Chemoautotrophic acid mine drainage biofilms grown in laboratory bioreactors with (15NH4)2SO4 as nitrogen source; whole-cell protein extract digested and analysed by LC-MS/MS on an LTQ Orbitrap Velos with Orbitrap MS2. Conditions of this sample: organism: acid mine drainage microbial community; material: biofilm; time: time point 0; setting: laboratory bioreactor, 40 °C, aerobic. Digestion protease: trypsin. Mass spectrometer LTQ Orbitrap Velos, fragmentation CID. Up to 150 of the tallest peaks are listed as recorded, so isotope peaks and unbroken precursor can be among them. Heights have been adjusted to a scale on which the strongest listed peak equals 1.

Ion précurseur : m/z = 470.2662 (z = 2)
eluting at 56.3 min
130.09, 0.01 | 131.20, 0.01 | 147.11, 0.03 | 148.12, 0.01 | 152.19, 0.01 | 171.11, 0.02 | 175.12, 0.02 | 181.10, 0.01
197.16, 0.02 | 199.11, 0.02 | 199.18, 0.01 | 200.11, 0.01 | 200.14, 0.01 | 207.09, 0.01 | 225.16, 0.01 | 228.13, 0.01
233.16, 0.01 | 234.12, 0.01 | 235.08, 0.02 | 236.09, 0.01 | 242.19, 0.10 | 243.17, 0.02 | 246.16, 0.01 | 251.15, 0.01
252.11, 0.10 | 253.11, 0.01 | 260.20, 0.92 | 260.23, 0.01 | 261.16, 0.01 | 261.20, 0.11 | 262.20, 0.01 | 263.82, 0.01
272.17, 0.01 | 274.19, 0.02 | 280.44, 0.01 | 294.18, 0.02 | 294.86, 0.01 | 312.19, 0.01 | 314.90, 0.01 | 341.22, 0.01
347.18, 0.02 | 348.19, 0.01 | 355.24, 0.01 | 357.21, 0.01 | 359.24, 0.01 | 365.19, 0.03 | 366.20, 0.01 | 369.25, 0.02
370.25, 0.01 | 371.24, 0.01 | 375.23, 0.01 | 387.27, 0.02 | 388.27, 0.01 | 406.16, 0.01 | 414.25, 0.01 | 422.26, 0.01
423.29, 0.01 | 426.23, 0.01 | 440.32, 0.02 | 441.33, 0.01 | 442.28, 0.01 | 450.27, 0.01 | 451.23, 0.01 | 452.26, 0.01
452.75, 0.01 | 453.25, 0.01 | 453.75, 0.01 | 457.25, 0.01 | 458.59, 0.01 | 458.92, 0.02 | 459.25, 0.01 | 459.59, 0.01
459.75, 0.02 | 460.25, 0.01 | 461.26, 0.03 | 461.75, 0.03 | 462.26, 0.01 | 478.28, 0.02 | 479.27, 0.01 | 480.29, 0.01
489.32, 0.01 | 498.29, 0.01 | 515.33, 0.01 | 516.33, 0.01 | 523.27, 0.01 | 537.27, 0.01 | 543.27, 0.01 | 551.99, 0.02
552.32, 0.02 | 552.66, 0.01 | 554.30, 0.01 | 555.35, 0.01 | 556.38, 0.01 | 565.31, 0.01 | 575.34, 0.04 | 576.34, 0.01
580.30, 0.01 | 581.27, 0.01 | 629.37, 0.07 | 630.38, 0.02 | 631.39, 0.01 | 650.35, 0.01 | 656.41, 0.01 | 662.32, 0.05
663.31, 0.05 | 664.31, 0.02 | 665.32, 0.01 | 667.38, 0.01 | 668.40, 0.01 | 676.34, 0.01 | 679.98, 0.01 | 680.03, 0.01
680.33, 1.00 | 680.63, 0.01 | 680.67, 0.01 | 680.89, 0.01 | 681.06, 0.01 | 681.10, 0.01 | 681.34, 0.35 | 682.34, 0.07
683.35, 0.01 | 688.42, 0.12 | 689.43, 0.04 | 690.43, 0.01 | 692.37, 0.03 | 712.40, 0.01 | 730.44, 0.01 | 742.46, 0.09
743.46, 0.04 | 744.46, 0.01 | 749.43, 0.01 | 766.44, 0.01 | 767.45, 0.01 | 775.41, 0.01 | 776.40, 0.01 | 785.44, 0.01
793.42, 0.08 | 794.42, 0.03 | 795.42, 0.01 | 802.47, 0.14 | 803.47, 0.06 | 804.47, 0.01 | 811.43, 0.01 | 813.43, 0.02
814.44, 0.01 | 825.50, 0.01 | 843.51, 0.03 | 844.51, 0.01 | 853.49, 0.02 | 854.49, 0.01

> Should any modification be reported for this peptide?
No modification to report.

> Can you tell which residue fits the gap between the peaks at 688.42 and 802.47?
Gap 114.05: asparagine (N), residue mass 114.04.

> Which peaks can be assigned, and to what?
130.09 [y1-NH3+], 147.11 [y1+], 148.12 [y1+ iso1], 200.14 [int(NL-CO)], 228.13 [int(NL)], 235.08 [b2-NH3+], 236.09 [b2-NH3+ iso1], 242.19 [y2-H2O+], 243.17 [y2-NH3+], 252.11 [b2+], 253.11 [b2+ iso1], 260.20 [y2+], 261.20 [y2+ iso1], 262.20 [y2+ iso2], 341.22 [int(NLL)], 347.18 [b3-H2O+], 348.19 [b3-H2O+ iso1], 357.21 [y3-H2O+], 365.19 [b3+], 366.20 [b3+ iso1], 375.23 [y3+], 461.26 [parent-H2O++], 461.75 [parent-NH3++], 462.26 [parent-NH3++ iso1], 478.28 [b4+], 479.27 [b4+ iso1], 565.31 [b5+], 575.34 [y5+], 576.34 [y5+ iso1], 662.32 [b6-H2O+], 663.31 [b6-NH3+], 664.31 [b6-NH3+ iso1], 665.32 [b6-NH3+ iso2], 680.33 [b6+], 688.42 [y6+], 689.43 [y6+ iso1], 690.43 [y6+ iso2], 775.41 [b7-H2O+], 785.44 [y7-NH3+], 793.42 [b7+], 794.42 [b7+ iso1], 795.42 [b7+ iso2], 802.47 [y7+], 803.47 [y7+ iso1], 804.47 [y7+ iso2]

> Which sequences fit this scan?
{"HNLLSDIK": "99%"}

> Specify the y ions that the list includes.
y1, y2, y3, y5, y6 and y7.

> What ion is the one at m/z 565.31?
Ion b5+ is the peak at m/z 565.31: the first 5 residues (HNLLS), charge 1+.

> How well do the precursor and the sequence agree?
The error is -0.7 ppm, given a calculated m/z of 470.2665.